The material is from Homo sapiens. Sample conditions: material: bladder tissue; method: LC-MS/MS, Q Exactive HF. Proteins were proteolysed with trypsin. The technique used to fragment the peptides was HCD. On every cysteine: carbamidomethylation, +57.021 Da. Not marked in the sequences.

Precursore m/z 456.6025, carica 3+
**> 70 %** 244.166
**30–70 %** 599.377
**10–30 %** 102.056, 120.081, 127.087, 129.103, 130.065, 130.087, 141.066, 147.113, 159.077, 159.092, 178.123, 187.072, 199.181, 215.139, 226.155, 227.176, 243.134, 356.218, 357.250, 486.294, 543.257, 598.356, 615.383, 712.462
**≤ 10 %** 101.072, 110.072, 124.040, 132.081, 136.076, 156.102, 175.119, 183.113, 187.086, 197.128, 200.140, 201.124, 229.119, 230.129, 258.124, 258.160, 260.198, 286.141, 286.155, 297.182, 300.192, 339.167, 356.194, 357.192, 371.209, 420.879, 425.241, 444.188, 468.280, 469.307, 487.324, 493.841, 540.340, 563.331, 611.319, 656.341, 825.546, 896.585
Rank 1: GEVWALLLEIPK
Estimated confidence: 99%
Other contenders: n/a
Modifications: none | Source protein: USP6 N-terminal-like protein (USP6NL, Q92738) | Location: 107-118 | Protein's organism: Homo sapiens | Observed mass: 1366.786 Da | Stretches of unproven order: G1-E2
Peak labels: 102.06 (immonium E) | 129.10 (y1-18) | 130.09 (y1-17) | 147.11 (y1) | 159.08 (a2) | 159.09 (immonium W) | 187.07 (b2) | 199.18 (internal LL-28) | 201.12 (internal EV-28) | 215.14 (internal LE-28) | 226.16 (y2-18) | 227.18 (internal LL) | 229.12 (internal EV) | 230.13 (internal WA-28) | 243.13 (internal LE) | 244.17 (y2) | 258.12 (internal WA) | 258.16 (internal VW-28) | 286.14 (b3) | 286.16 (internal VW) | 300.19 (y5^2+) | 356.22 (internal LLE) | 357.19 (internal VWA) | 357.25 (y3) | 371.21 (internal WAL) | 468.28 (y4-18) | 486.29 (y4) | 543.26 (b5) | 599.38 (y5) | 656.34 (b6) | 712.46 (y6) | 825.55 (y7) | 896.59 (y8)